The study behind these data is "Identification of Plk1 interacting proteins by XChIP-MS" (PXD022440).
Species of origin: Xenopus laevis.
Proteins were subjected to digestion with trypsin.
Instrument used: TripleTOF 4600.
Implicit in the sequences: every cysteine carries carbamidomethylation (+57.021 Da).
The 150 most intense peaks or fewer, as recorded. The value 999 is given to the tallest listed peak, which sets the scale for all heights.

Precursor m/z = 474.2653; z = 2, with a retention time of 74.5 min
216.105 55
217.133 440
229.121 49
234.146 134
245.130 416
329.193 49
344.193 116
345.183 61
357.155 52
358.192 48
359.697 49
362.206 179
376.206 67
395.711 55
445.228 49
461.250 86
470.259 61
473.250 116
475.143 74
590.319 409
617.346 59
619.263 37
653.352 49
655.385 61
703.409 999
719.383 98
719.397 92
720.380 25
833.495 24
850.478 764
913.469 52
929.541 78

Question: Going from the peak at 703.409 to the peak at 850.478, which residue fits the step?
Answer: Between the peaks lies a gap of 147.069, matching phenylalanine (F), for which the residue mass is 147.068.

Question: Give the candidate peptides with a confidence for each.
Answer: PFIDIQSK (99%)

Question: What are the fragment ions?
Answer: 217.133 = a2, 229.121 = internal-ID, 234.146 = y2, 245.130 = b2, 344.193 = y3-H2O, 345.183 = y3-NH3, 362.206 = y3, 590.319 = y5, 703.409 = y6, 850.478 = y7